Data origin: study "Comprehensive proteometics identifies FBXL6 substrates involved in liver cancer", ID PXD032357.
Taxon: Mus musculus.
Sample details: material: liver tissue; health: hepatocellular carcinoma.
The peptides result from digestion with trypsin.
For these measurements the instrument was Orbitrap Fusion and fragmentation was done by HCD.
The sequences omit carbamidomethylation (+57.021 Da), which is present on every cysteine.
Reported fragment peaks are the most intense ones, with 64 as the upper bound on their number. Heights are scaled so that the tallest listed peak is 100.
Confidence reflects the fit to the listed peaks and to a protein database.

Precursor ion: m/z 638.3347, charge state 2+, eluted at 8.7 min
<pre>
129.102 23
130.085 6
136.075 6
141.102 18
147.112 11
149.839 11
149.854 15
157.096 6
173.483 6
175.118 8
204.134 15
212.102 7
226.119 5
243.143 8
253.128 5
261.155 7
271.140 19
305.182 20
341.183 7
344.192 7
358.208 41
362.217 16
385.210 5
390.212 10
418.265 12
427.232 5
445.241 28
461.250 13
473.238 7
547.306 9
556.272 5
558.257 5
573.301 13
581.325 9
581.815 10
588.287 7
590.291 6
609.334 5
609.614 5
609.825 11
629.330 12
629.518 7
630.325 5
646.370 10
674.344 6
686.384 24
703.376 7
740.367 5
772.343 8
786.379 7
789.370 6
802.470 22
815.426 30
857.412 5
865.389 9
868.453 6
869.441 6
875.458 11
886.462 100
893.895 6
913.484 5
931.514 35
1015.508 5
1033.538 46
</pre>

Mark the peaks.
886.462 is y8; 1033.538 is y9; 358.208 is y3; 815.426 is y7; 445.241 is y4; 686.384 is y6; 129.102 is y1-H2O; 362.217 is a2; 573.301 is y5; 461.250 is b3; 629.330 is p-H2O++; 147.112 is y1; 390.212 is b2; 243.143 is y2-H2O; 703.376 is b5; 261.155 is y2; 341.183 is y3-NH3; 212.102 is internal PN; 590.291 is b4; 130.085 is y1-NH3; 869.441 is y8-NH3; 868.453 is y8-H2O; 427.232 is y4-H2O; 1015.508 is b8; 556.272 is y5-NH3

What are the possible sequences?
K(+114.04)FAELQSPNK (fairly confident, 90%)